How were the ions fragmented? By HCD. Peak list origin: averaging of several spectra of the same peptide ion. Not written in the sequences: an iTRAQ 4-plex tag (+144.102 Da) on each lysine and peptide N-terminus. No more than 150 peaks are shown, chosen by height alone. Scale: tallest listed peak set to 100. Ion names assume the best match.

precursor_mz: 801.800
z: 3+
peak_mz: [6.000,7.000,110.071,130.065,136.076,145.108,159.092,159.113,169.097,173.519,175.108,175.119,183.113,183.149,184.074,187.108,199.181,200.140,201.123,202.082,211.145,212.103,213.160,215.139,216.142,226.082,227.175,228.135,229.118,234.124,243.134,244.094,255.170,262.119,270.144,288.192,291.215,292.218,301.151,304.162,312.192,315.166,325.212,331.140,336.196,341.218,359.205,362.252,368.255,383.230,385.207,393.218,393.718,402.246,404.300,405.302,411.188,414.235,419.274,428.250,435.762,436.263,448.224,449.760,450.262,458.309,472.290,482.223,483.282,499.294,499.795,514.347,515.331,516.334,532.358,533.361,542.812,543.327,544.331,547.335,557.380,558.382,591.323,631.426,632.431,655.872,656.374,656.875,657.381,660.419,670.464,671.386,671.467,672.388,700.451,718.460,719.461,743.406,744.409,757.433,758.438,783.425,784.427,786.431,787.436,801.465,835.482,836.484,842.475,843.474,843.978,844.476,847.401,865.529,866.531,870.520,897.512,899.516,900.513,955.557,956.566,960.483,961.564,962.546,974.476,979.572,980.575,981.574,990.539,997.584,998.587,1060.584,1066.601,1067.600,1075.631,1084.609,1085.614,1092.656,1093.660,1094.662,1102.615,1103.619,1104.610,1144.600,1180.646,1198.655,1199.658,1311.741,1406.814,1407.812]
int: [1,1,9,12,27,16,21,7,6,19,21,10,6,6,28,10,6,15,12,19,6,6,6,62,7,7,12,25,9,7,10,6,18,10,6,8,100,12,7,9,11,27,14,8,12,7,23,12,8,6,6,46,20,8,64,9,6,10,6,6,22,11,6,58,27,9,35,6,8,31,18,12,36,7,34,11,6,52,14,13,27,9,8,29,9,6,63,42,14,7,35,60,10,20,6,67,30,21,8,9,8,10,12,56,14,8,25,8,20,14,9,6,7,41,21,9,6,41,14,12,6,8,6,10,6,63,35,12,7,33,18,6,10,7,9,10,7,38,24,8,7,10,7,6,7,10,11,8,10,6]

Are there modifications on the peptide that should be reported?
None.

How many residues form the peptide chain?
Its length is 19 residues.

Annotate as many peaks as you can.
y1 (291.22) | y2 (404.30) | y3 (532.36) | y4 (631.43) | y5 (718.46) | y6 (865.53) | y7 (979.57) | y8 (1092.66) | y11 (1406.81) | b2 (359.21) | b3 (472.29) | b4 (543.33) | b5 (671.39) | b8 (997.58) | b9 (1084.61) | b10 (1198.66) | b11 (1311.74) | y3-H2O (514.35) | y3-NH3 (515.33) | y5-H2O (700.45) | y7-H2O (961.56) | y7-NH3 (962.55) | y8-NH3 (1075.63) | b9-H2O (1066.60) | b10-H2O (1180.65) | VSN internal (301.15) | SNL internal (315.17) | NLL internal (341.22) | NIVS internal (414.24) | SNLL internal (428.25) | NFSV internal (448.22) | whole tag (145.11) | y1 isotope (292.22) | y2 isotope (405.30) | y3-NH3 isotope (516.33) | y3 isotope (533.36) | b4 isotope (544.33) | y4 isotope (632.43) | b5 isotope (672.39) | y5 isotope (719.46) | y6 isotope (866.53) | y7 isotope (980.58) | y7 2nd isotope (981.57) | b8 isotope (998.59) | b9-H2O isotope (1067.60) | b9 isotope (1085.61) | y8 isotope (1093.66) | y8 2nd isotope (1094.66) | b10 isotope (1199.66) | y11 isotope (1407.81)

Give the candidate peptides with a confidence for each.
1) VDLAQNIVSNLLNFSVQLK (0.99)

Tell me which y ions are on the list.
y1, y2, y3, y4, y5, y6, y7, y8 and y11.

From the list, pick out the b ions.
b2, b3, b4, b5, b8, b9, b10 and b11.

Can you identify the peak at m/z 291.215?
Ion y1 is the peak at m/z 291.215: the last residue (K), charge 1+.